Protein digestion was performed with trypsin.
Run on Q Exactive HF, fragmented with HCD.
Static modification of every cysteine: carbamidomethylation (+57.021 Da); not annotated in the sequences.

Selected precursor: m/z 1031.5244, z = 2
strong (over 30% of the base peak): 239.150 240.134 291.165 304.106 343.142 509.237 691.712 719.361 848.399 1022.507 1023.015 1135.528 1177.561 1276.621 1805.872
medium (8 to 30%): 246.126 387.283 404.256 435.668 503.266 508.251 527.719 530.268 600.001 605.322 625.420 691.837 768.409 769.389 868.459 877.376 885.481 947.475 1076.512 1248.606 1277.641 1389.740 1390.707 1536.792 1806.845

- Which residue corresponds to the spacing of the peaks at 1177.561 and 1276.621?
  Subtraction gives 99.060, which matches the residue mass of valine (V) (99.068).

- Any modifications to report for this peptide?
  None to report.

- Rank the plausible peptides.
  QKGPDFLVTEVENGGSLGSK [almost certain]

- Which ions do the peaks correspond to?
  239.150,b2-H2O
240.134,b2-NH3
291.165,y3
404.256,y4
508.251,b5-H2O
509.237,b5-NH3
605.322,y7
719.361,y8
768.409,b7-H2O
769.389,b7-NH3
848.399,y9
868.459,b8-NH3
885.481,b8
947.475,y10
1022.507,parent-H2O(2+)
1023.015,parent-NH3(2+)
1076.512,y11
1177.561,y12
1276.621,y13
1389.740,y14
1536.792,y15
1805.872,y18